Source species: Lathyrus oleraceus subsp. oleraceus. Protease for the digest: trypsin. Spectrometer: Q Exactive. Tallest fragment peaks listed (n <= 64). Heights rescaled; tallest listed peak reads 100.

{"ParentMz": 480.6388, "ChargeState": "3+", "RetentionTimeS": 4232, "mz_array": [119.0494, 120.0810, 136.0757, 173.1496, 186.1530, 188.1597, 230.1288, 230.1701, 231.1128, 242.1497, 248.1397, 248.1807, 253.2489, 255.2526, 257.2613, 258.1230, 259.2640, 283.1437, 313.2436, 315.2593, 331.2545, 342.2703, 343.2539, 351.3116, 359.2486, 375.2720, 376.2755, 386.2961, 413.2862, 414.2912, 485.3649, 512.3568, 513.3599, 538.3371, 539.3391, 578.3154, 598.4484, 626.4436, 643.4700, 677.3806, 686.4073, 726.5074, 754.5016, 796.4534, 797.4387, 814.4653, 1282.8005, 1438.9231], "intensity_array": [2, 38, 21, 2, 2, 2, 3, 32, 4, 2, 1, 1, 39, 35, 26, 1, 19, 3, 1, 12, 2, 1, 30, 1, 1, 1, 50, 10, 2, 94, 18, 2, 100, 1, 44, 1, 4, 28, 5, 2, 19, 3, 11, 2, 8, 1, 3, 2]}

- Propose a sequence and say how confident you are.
  [TMT6plex]-LAVLQFYK[TMT6plex]
Confidence in the match: almost certain

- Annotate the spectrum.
  y1 = 376.2755, y2 = 539.3391, y3 = 686.4073, y4 = 814.4653, b1 = 343.2539, b2 = 414.2912, b3 = 513.3599, b4 = 626.4436, b5 = 754.5016, y1-NH3 = 359.2486, y4-H2O = 796.4534, y4-NH3 = 797.4387, a1 = 315.2593, a2 = 386.2961, a3 = 485.3649, a4 = 598.4484, a5 = 726.5074, internal-LQ = 242.1497, immonium F = 120.0810, immonium Y = 136.0757, tag ion = 230.1701